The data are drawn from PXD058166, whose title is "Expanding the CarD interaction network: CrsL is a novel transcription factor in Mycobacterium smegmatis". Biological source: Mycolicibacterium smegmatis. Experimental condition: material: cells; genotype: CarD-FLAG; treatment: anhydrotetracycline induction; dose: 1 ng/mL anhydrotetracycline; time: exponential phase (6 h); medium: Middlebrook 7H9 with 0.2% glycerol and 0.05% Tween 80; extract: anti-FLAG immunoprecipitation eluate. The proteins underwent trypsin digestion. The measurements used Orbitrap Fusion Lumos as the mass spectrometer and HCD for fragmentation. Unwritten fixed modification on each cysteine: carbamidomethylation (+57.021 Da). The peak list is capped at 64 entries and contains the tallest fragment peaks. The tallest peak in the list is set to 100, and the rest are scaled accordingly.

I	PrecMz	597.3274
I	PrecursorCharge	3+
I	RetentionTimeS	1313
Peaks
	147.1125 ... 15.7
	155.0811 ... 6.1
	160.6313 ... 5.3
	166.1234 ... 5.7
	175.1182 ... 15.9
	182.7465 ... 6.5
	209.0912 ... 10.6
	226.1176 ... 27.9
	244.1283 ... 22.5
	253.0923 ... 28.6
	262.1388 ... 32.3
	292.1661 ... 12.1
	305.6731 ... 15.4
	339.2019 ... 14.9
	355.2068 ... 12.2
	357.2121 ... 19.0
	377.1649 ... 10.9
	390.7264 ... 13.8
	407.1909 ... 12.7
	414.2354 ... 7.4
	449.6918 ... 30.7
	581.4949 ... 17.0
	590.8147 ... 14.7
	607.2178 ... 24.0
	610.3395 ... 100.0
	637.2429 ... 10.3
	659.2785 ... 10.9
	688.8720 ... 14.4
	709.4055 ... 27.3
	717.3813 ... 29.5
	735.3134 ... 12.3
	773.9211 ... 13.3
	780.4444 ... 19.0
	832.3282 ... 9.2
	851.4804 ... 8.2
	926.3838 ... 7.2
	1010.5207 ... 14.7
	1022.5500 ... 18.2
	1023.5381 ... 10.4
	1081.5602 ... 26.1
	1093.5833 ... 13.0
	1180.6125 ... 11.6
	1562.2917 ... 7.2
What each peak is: 155.0811 is int GP | 175.1182 is y1 | 226.1176 is b2-H2O | 244.1283 is b2 | 305.6731 is y6 2+ | 339.2019 is b3-H2O | 355.2068 is y7 2+ | 357.2121 is b3 | 390.7264 is y8 2+ | 414.2354 is b4 | 590.8147 is b14 2+ | 610.3395 is y6 | 688.8720 is y16 2+ | 709.4055 is y7 | 717.3813 is y17 2+ | 773.9211 is y18 2+ | 780.4444 is y8 | 851.4804 is y9 | 1010.5207 is b12 | 1022.5500 is y12 | 1081.5602 is b13 | 1093.5833 is y13
Putative peptide: DKIGPVSAGGGAAVGGHAIR (confidence 99%)
PTMs: none
Molecular formula: C76H128N26O24
Theoretical neutral mass: 1788.9595 Da
Share of listed intensity explained: 61%
From protein: Holliday junction branch migration complex subunit RuvA (ruvA, A0QWH5)
Taxon: Mycolicibacterium smegmatis
Observed mass: 1788.960 Da